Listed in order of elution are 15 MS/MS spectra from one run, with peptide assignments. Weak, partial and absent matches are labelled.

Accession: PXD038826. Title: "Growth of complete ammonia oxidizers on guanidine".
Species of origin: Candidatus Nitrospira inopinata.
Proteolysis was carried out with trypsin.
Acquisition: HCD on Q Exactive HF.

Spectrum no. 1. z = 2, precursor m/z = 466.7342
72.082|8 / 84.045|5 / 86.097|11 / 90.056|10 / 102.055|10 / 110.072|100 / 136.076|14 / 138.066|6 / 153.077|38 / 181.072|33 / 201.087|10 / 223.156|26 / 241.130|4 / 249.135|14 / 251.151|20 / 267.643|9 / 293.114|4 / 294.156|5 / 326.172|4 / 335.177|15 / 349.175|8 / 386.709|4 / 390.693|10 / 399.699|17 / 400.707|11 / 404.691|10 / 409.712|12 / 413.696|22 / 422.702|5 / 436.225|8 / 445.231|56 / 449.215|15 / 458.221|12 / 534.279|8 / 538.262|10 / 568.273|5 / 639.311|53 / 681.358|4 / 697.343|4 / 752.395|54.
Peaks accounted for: 90.056 (y(1) +A); 538.262 (y(4) +RYE); 639.311 (y(5) +T); 752.395 (y(6) +L); 181.072 (b(1) +[+43.0058]-H); 294.156 (b(2) +L); 201.087 (y(2)-18); 534.279 (b(4)-17); 267.643 (b(4)-17(2+)); 697.343 (b(5)-17); 349.175 (b(5)-17(2+)); 413.696 (b(6)-17(2+)); 153.077 (a(1)); 458.221 (p-17(2+)); 293.114 (int YE); 449.215 (int RYE); 84.045 (immonium E-18); 86.097 (immonium L/I); 102.055 (immonium E); 110.072 (immonium H); 136.076 (immonium Y)
Proposed peptides:
- [+43.0058]-HLTRYEA (fairly confident, 85%)
- other (doubtful, 15%)
Modified residues: carbamylation on the N-terminus
Elemental formula: C40H61N13O13
Precursor error: +2.9 ppm
Share of listed intensity explained: 64%
Bonds covered: 4 of 6

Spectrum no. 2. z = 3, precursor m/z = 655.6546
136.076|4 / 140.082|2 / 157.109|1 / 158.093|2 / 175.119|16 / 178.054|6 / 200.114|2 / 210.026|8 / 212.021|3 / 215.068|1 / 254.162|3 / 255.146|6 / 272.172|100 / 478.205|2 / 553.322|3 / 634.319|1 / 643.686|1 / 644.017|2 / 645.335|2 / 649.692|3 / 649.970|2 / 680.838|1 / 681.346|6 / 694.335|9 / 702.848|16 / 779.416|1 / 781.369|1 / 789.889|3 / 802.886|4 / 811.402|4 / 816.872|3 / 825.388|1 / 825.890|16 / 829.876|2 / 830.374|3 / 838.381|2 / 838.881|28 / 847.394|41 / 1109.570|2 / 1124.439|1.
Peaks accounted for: 175.119 (y(1) +R); 272.172 (y(2) +P); 200.114 (b(1) +[+43.0058]-R); 645.335 (b(11)(2+)); 702.848 (b(12)(2+) +D); 847.394 (b(15)(2+) +SSD); 157.109 (y(1)-18); 158.093 (y(1)-17); 254.162 (y(2)-18); 255.146 (y(2)-17); 553.322 (b(4)-17); 779.416 (b(6)-17); 1109.570 (b(10)-17); 694.335 (b(12)-17(2+)); 781.369 (b(14)-17(2+)); 838.381 (b(15)-18(2+)); 838.881 (b(15)-17(2+)); 136.076 (immonium Y)
Proposed peptides:
- [+43.0058]-RITRPETGTAYDSSDPR (doubtful, 35%)
- other (leaning, 65%)

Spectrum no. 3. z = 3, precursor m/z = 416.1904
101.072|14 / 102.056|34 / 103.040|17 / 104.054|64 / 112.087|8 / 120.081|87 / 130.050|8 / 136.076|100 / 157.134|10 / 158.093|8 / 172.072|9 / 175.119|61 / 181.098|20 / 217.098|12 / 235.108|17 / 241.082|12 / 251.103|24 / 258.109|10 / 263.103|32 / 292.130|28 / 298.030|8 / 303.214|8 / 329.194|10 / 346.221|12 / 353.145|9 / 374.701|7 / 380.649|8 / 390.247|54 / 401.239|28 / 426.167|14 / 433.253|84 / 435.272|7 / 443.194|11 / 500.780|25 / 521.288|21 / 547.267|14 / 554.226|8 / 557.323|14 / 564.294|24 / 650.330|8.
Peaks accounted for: 175.119 (y(1) +R); 346.221 (y(2) +K[+43.0058]); 433.253 (y(3) +S); 564.294 (y(4) +M); 263.103 (b(2) +FD); 426.167 (b(3) +Y); 554.226 (b(4) +Q); 158.093 (y(1)-17); 329.194 (y(2)-17); 547.267 (y(4)-17); 235.108 (a(2)); 258.109 (int QE); 292.130 (int YQ); 101.072 (immonium Q); 102.056 (immonium E); 104.054 (immonium M); 112.087 (immonium R-17); 120.081 (immonium F); 136.076 (immonium Y)
Proposed peptides:
- FDYQEMSK[+43.0058]R (fairly confident, 90%)
Modified residues: carbamylation on K8
Elemental formula: C53H79N15O18S
Precursor error: +3.6 ppm
Share of listed intensity explained: 66%
Bonds covered: 7 of 8

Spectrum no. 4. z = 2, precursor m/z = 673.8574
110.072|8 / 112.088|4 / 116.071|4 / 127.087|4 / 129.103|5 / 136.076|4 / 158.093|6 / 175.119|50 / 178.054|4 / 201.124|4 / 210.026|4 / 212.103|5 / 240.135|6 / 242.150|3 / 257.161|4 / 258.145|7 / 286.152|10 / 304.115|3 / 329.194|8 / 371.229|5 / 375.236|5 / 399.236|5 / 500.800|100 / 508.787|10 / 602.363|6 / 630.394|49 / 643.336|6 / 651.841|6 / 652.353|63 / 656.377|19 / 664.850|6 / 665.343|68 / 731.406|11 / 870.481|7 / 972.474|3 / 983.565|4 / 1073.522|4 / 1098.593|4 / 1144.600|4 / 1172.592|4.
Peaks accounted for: 175.119 (y(1) +R); 375.236 (y(3) +TV); 602.363 (y(5) +NI); 731.406 (y(6) +E); 500.800 (y(8)(2+) +LR); 972.474 (b(8)); 1073.522 (b(9) +T); 1172.592 (b(10) +V); 158.093 (y(1)-17); 257.161 (y(2)-17); 870.481 (y(7)-17); 983.565 (y(8)-17); 1098.593 (y(9)-17); 1144.600 (a(10)); 664.850 (p-18(2+)); 665.343 (p-17(2+)); 201.124 (int TV); 286.152 (int RE); 399.236 (int LRE); 112.088 (immonium R-17)
Proposed peptides:
- [+43.0058]-STDLRENITVR (leaning, 80%)
- other (doubtful, 20%)

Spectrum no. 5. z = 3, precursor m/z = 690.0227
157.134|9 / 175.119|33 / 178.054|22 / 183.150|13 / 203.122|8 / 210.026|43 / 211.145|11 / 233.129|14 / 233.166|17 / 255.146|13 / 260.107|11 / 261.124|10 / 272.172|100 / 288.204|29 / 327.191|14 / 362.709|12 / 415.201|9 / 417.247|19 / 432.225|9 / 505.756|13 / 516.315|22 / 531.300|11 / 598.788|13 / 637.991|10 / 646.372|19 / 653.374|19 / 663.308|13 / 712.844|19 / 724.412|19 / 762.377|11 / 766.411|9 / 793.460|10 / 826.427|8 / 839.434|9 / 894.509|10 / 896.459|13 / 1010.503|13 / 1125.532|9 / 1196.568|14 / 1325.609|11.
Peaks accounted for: 175.119 (y(1) +R); 288.204 (y(2) +L); 417.247 (y(3) +E); 516.315 (y(4) +V); 653.374 (y(5) +H); 327.191 (y(5)(2+)); 724.412 (y(6) +A); 362.709 (y(6)(2+)); 839.434 (y(7) +D); 896.459 (y(8) +G); 1010.503 (y(9) +N); 505.756 (y(9)(2+)); 1125.532 (y(10) +D); 1196.568 (y(11) +A); 598.788 (y(11)(2+)); 1325.609 (y(12) +E); 663.308 (y(12)(2+)); 712.844 (y(13)(2+) +V); 762.377 (y(14)(2+) +V); 211.145 (b(2) +LP); 183.150 (a(2)); 233.129 (int PY-28); 261.124 (int PY); 432.225 (int PYK[+43.0058])
Proposed peptides:
- LPYK[+43.0058]VVEADNGDAHVELR (leaning, 65%)
- [+43.0058]-LPYKVVEADNGDAHVELR (doubtful, 25%)
The fragments leave the site open.

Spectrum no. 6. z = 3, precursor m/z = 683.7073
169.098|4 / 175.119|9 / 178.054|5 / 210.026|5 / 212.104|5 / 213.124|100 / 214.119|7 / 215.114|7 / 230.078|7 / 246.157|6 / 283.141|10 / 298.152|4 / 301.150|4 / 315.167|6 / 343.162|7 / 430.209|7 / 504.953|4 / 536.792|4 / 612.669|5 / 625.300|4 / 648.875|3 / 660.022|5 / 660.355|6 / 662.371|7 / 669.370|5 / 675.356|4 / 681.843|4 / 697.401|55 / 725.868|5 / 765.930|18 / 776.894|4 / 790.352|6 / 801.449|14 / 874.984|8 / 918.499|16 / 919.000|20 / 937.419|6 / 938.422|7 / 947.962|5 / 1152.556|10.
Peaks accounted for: 175.119 (y(1) +R); 648.875 (y(12)(2+)); 697.401 (y(13)(2+) +P); 765.930 (y(14)(2+) +H); 801.449 (y(15)(2+) +A); 874.984 (y(16)(2+) +F); 918.499 (y(17)(2+) +S); 612.669 (y(17)(3+)); 214.119 (b(2) +[+43.0058]-AV); 301.150 (b(3) +S); 215.114 (y(2)-17); 283.141 (b(3)-18); 430.209 (b(4)-18); 919.000 (y(17)(2+) iso1)
Proposed peptides:
- [+43.0058]-AVSFAHPALPERLTGVQGR (doubtful, 35%)
- other (leaning, 65%)

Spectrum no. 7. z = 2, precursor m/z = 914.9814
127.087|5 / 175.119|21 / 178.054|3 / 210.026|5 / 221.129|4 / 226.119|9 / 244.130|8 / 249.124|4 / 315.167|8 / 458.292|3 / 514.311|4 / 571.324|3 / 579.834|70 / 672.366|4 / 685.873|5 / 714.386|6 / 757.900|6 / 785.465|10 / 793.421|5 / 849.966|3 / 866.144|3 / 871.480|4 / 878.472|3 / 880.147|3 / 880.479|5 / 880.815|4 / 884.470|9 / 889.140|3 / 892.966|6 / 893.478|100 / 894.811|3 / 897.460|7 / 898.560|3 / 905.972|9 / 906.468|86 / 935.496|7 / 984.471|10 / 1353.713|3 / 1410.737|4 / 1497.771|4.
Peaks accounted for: 175.119 (y(1) +R); 458.292 (y(8)(2+)); 579.834 (y(10)(2+) +NE); 685.873 (y(12)(2+) +PD); 714.386 (y(13)(2+) +G); 757.900 (y(14)(2+) +S); 793.421 (y(15)(2+) +A); 849.966 (y(16)(2+) +L); 244.130 (b(2) +[+43.0058]-SL); 315.167 (b(3) +A); 514.311 (y(4)-17); 785.465 (y(7)-17); 571.324 (y(10)-17(2+)); 1353.713 (y(12)-17); 1410.737 (y(13)-17); 1497.771 (y(14)-17); 226.119 (b(2)-18); 905.972 (p-18(2+)); 906.468 (p-17(2+))
Proposed peptides:
- [+43.0058]-SLASGPDNEIGTLSLRR (fairly confident, 90%)
Modified residues: carbamylation on the N-terminus
Elemental formula: C75H129N25O28
Precursor error: +2.4 ppm
Share of listed intensity explained: 58%
Bonds covered: 8 of 16

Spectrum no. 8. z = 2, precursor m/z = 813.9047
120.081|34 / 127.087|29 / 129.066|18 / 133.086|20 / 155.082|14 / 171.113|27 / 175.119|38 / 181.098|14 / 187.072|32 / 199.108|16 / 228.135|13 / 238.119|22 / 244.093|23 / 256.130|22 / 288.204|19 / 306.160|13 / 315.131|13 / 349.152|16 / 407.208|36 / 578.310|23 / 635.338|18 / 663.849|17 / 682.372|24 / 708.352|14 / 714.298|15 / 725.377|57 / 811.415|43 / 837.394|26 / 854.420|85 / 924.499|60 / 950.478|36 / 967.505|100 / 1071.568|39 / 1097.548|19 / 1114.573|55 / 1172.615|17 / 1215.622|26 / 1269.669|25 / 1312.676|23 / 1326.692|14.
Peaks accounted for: 175.119 (y(1) +R); 306.160 (y(2) +M); 407.208 (y(3) +T); 578.310 (y(4) +K[+43.0058]); 725.377 (y(5) +F); 854.420 (y(6) +E); 967.505 (y(7) +L); 1114.573 (y(8) +F); 1215.622 (y(9) +T); 1312.676 (y(10) +P); 129.066 (b(2) +AG); 315.131 (b(4) +EG); 708.352 (y(5)-17); 837.394 (y(6)-17); 950.478 (y(7)-17); 1097.548 (y(8)-17); 127.087 (int GP-28); 155.082 (int GP); 171.113 (int PT-28); 181.098 (int PT-18); 187.072 (int GE); 199.108 (int PT); 238.119 (int GPT-18); 244.093 (int GEG); 256.130 (int GPT); 120.081 (immonium F)
Proposed peptides:
- AGEGPTFLEFK[+43.0058]TMR (fairly confident, 85%)
- other (doubtful, 15%)
Modified residues: carbamylation on K11
Elemental formula: C72H111N19O22S
Precursor error: +4.7 ppm
Share of listed intensity explained: 71%
Bonds covered: 11 of 13

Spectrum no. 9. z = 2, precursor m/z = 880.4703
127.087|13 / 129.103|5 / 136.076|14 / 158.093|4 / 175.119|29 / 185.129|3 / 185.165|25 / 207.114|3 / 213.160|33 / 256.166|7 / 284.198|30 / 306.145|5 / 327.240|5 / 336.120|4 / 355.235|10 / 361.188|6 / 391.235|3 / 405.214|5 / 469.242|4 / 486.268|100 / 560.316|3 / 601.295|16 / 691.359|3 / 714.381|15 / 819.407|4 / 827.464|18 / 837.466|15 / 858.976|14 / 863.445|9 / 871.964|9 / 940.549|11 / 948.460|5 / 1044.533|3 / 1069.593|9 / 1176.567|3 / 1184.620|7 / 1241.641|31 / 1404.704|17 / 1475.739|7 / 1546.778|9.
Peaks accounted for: 175.119 (y(1) +R); 486.268 (y(4) +PVD); 601.295 (y(5) +D); 714.381 (y(6) +L); 827.464 (y(7) +L); 940.549 (y(8) +L); 1069.593 (y(9) +E); 1184.620 (y(10) +D); 1241.641 (y(11) +G); 1404.704 (y(12) +Y); 1475.739 (y(13) +A); 1546.778 (y(14) +A); 213.160 (b(2) +VL); 284.198 (b(3) +A); 355.235 (b(4) +A); 158.093 (y(1)-17); 469.242 (y(4)-17); 185.165 (a(2)); 327.240 (a(4)); 185.129 (int LA); 256.166 (int LAA); 306.145 (int AAY); 336.120 (int YGD); 136.076 (immonium Y)
Proposed peptides:
- VLAAYGDELLLDPVDR via the M+1 peak (confident, 99%)
Modified residues: none
Elemental formula: C79H127N19O26
Share of listed intensity explained: 80%
Bonds covered: 12 of 15

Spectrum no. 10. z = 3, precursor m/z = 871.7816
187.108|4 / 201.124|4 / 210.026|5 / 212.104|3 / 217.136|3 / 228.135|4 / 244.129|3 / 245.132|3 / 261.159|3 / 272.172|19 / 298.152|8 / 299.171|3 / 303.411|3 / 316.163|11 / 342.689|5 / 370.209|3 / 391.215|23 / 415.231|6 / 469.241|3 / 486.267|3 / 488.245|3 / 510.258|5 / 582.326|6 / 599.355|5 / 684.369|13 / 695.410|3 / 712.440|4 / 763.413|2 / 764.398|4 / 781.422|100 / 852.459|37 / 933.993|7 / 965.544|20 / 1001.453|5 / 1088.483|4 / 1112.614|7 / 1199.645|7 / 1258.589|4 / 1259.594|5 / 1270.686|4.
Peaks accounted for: 272.172 (y(2) +PR); 488.245 (y(4) +SE); 684.369 (y(6) +PV); 342.689 (y(6)(2+)); 781.422 (y(7) +P); 391.215 (y(7)(2+)); 852.459 (y(8) +A); 965.544 (y(9) +L); 1112.614 (y(10) +F); 1199.645 (y(11) +S); 1270.686 (y(12) +A); 316.163 (b(3) +GSK[+43.0058]); 415.231 (b(4) +V); 486.267 (b(5) +A); 599.355 (b(6) +L); 712.440 (b(7) +L); 763.413 (y(7)-18); 764.398 (y(7)-17); 298.152 (b(3)-18); 469.241 (b(5)-17); 582.326 (b(6)-17); 695.410 (b(7)-17); 187.108 (int VS); 261.159 (int FL); 510.258 (int PPVSE)
Proposed peptides:
- GSK[+43.0058]VALLDADNSEASFLAPPVSEPR (fairly confident, 85%)
- [+43.0058]-GSKVALLDADNSEASFLAPPVSEPR (doubtful, 5%)
The fragments leave the site open.
Modified residues: carbamylation on K3
Elemental formula: C113H181N31O40
Precursor error: +5.6 ppm
Share of listed intensity explained: 84%
Bonds covered: 14 of 24

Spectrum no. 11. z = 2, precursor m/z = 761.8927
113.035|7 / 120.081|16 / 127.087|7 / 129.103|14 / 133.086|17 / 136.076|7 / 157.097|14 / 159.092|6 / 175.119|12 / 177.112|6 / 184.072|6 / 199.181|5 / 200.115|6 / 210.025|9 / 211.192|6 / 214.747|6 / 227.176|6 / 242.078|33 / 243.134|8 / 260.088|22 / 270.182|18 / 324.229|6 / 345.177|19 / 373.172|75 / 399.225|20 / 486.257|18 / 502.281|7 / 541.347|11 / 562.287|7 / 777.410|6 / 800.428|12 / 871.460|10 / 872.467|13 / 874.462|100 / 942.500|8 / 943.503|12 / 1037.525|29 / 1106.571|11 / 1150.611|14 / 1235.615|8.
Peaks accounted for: 175.119 (y(1) +R); 502.281 (y(4) +PMV); 777.410 (y(7) +GAF); 874.462 (y(8) +P); 1037.525 (y(9) +Y); 1150.611 (y(10) +L); 260.088 (b(2) +[+43.0058]-SE); 373.172 (b(3) +I); 486.257 (b(4) +L); 242.078 (b(2)-18); 345.177 (a(3)); 199.181 (int IL-28); 227.176 (int IL); 243.134 (int EI); 120.081 (immonium F); 136.076 (immonium Y)
Proposed peptides:
- [+43.0058]-SEILYPGAFPMVR (fairly confident, 90%)
Modified residues: carbamylation on the N-terminus
Elemental formula: C70H107N17O19S
Precursor error: +3.8 ppm
Share of listed intensity explained: 61%
Bonds covered: 7 of 12

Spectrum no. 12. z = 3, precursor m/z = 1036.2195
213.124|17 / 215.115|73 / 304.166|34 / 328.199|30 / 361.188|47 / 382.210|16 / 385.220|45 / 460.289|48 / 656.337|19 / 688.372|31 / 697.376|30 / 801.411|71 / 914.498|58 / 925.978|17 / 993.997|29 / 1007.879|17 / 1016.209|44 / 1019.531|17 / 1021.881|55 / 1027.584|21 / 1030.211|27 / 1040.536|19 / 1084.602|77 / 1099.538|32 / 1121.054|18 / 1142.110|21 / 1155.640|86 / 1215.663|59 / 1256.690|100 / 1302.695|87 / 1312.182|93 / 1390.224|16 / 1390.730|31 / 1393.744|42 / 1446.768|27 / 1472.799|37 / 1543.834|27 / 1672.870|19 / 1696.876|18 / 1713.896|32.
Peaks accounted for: 1019.531 (y(9)); 1215.663 (y(11) +PV); 1302.695 (y(12) +S); 1472.799 (y(14) +GI); 1543.834 (y(15) +A); 1672.870 (y(16) +E); 385.220 (y(3)-18); 801.411 (y(7)-18)
Proposed peptides:
- NLVPDFYDRAIKEAGISPVTVEISSLDR via the M+2 peak (tentative, 60%)
- other (tentative, 40%)

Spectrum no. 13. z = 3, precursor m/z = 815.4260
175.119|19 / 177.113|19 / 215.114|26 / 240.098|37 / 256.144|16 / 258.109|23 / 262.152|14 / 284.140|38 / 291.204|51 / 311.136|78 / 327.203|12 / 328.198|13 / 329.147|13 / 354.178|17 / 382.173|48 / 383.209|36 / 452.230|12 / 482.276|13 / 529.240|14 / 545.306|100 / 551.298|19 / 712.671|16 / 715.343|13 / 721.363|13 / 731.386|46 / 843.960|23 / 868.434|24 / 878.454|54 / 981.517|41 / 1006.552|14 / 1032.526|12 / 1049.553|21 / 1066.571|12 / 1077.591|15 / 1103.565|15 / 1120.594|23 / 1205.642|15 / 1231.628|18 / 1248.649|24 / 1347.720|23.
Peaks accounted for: 175.119 (y(1) +R); 262.152 (y(2) +S); 545.306 (y(5) +PSV); 731.386 (y(6) +W); 878.454 (y(7) +F); 1049.553 (y(8) +K[+43.0058]); 1120.594 (y(9) +A); 1248.649 (y(10) +Q); 1347.720 (y(11) +V); 258.109 (b(2) +EQ); 329.147 (b(3) +A); 715.343 (b(7)); 1032.526 (y(8)-17); 1103.565 (y(9)-17); 1231.628 (y(10)-17); 240.098 (b(2)-18); 311.136 (b(3)-18); 382.173 (b(4)-18); 529.240 (b(5)-18); 256.144 (int PW-28); 284.140 (int PW); 327.203 (int VVQ); 383.209 (int PWV); 452.230 (int PAPW); 482.276 (int PWVV); 551.298 (int PAPWV)
Proposed peptides:
- EQAAFPAPWVVQAK[+43.0058]FWPSVSR (fairly confident, 90%)
Modified residues: carbamylation on K14
Elemental formula: C116H166N30O29
Precursor error: +5.1 ppm
Share of listed intensity explained: 71%
Bonds covered: 12 of 20

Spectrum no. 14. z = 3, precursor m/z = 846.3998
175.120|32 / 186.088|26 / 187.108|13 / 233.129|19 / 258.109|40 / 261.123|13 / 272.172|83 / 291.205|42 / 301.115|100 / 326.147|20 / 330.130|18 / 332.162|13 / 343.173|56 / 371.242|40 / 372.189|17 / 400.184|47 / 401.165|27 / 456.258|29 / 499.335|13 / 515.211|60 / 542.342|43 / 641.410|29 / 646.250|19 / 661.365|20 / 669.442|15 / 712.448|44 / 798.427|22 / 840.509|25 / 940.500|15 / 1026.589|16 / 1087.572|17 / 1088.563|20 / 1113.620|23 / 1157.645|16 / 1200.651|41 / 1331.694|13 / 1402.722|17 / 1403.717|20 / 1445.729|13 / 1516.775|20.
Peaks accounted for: 175.120 (y(1) +R); 272.172 (y(2) +P); 371.242 (y(3) +V); 499.335 (y(4) +K); 669.442 (y(6) +AV); 1157.645 (y(10)); 1402.722 (y(12) +NM); 1403.717 (y(12) iso1)
Proposed peptides:
- AAADVDM[+15.9949]MGSVANMSSWQAVKVPR (tentative, 45%)
- AAADVDMM[+15.9949]GSVANMSSWQAVKVPR (doubtful, 35%)
- AAADVDMMGSVANM[+15.9949]SSWQAVKVPR (doubtful, 5%)
The fragments leave the site open.

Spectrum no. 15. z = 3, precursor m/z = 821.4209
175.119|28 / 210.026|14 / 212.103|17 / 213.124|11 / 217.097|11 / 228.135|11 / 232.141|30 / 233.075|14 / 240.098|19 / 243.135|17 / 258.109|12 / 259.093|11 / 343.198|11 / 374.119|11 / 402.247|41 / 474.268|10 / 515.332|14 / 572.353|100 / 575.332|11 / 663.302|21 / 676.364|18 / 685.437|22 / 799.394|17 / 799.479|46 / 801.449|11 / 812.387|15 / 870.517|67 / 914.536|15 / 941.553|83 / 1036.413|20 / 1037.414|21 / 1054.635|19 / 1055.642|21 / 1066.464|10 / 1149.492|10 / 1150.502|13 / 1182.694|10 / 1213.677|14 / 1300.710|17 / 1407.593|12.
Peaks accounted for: 175.119 (y(1) +R); 232.141 (y(2) +G); 402.247 (y(4) +GI); 515.332 (y(5) +I); 572.353 (y(6) +G); 685.437 (y(7) +I); 799.479 (y(8) +N); 870.517 (y(9) +A); 941.553 (y(10) +A); 1054.635 (y(11) +L); 1182.694 (y(12) +Q); 663.302 (b(6)); 1036.413 (b(9) +DEE); 1149.492 (b(10) +L); 217.097 (b(2)-18); 228.135 (int NI); 240.098 (int EQ-18); 243.135 (int EL); 258.109 (int EQ); 259.093 (int EE); 374.119 (int DEE); 1037.414 (b(9) iso1); 1055.642 (y(11) iso1); 1150.502 (b(10) iso1)
Proposed peptides:
- FSAEEVDEELEQLAANIGIGIGR via the M+2 peak (confident, 99%)
Modified residues: none
Elemental formula: C106H170N28O39
Share of listed intensity explained: 75%
Bonds covered: 14 of 22